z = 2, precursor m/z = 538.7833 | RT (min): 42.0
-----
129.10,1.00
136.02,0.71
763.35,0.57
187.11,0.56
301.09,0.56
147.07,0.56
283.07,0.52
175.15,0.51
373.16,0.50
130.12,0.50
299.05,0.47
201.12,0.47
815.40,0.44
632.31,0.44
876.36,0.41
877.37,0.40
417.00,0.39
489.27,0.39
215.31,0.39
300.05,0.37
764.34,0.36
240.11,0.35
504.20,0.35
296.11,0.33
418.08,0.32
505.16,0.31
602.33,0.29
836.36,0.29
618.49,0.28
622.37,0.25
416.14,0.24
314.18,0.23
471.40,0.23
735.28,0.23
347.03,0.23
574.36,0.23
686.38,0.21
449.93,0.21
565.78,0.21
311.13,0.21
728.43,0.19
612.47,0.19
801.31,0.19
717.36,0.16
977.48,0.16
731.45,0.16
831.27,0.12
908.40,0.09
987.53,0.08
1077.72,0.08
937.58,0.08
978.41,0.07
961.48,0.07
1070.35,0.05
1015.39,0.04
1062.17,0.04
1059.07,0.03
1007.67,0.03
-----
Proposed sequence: VTLMQMPTR (confidence 99%)
Elemental formula: C45H81N13O13S2
Precursor mass error: +0.2 ppm
Bonds covered: 8 of 8
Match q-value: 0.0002
From protein: Eukaryotic translation initiation factor 3 subunit B (eif3b, Q569Z1)
Residues: 369-377
Organism: Xenopus laevis
Measured neutral mass: 1075.552 Da
Residues whose order the peaks leave open: none
Matched peaks:
175.15: y1
373.16: y3
504.20: y4
632.31: y5
763.35: y6
876.36: y7
977.48: y8
489.27: y8^2
201.12: b2
314.18: b3
801.31: b7
296.11: b3-H2O
686.38: b6-H2O
764.34: y6 13C
978.41: y8 13C

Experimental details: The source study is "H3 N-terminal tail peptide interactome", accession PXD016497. Sample source (organism): Xenopus laevis. The sample: material: egg extract; extract: biotinylated H3.3 N-terminal tail peptide pull-down, streptavidin beads. The proteins had been digested by trypsin. How were the spectra acquired? On Orbitrap Fusion, using HCD. Fragments were measured at unit resolution, so match them within 0.5 m/z.